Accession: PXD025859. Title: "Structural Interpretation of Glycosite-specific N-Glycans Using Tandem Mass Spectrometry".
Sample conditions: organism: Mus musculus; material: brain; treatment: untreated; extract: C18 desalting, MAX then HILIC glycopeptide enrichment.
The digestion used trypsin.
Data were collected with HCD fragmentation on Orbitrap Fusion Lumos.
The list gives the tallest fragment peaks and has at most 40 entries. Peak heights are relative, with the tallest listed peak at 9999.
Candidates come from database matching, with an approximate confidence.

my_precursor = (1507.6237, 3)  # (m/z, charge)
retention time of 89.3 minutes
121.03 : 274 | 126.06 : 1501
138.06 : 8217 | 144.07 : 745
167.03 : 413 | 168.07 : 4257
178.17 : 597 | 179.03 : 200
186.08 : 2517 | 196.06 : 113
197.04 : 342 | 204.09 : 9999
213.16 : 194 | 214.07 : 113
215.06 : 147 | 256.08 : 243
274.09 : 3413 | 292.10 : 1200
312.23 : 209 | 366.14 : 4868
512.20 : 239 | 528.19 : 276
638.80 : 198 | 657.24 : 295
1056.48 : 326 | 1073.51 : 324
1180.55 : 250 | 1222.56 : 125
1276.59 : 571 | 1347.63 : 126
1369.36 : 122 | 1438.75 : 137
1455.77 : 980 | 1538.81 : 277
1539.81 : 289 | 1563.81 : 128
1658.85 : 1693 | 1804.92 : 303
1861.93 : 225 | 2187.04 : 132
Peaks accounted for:
mz,ion
138.06,HexNAc fragment oxonium
144.07,HexNAc fragment oxonium
168.07,HexNAc-2H2O oxonium
186.08,HexNAc-H2O oxonium
204.09,HexNAc oxonium
213.16,b2
274.09,NeuAc-H2O oxonium
292.10,NeuAc oxonium
312.23,b3
366.14,HexHexNAc oxonium
512.20,HexHexNAcFuc oxonium
528.19,Hex2HexNAc oxonium
657.24,HexHexNAcNeuAc oxonium
1056.48,y10-NH3
1073.51,y10
1455.77,Y0
1658.85,Y1
1804.92,Y1+Fuc
1861.93,Y2
Best hit: VLVAPPSEEANTTK, glycosylated (about 3065 Da of glycan, composition uncertain)
Confidence: fairly high
Not ruled out: nothing close
Precursor neutral mass: 4519.849 Da